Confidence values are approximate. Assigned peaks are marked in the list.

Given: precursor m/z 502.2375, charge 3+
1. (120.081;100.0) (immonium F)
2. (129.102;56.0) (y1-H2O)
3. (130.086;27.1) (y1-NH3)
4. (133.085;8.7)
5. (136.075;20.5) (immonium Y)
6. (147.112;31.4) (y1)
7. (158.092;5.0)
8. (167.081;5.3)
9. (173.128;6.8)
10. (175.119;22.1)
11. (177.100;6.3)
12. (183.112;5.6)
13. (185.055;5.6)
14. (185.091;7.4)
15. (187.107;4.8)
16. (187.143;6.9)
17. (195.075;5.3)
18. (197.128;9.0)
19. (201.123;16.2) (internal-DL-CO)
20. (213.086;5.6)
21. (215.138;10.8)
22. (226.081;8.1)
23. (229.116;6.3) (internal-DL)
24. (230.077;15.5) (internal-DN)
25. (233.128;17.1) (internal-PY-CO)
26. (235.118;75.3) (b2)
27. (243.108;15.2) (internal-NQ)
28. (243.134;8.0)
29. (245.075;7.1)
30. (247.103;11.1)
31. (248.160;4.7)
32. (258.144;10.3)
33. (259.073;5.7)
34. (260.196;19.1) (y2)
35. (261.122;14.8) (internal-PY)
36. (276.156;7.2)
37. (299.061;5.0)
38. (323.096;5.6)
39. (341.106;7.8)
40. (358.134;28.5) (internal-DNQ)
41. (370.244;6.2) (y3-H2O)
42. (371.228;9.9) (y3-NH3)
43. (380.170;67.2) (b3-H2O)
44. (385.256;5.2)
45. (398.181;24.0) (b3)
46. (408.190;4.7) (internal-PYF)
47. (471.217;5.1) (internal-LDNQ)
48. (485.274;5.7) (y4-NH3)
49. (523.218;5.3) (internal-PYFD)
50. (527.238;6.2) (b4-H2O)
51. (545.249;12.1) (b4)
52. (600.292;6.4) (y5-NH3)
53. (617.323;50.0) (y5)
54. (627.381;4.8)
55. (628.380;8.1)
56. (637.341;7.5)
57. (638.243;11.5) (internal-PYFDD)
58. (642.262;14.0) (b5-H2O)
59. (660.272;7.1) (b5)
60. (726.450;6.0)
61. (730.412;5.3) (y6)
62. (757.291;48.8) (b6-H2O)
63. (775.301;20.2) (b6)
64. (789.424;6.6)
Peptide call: HPYFDDLDNQIK
ID confidence: 99%
Formula: C68H97N17O22
Monoisotopic mass: 1503.6994 Da
Precursor mass error: -5.8 ppm
Intensity explained: 76%
Cleavages seen: 8 of 11
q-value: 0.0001

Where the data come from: Organism(s): Mus musculus. The sample: material: male germ cells; fraction: fraction 1. Peptides were produced with trypsin as the protease. MS2 spectra: HCD, acquired on Q Exactive HF.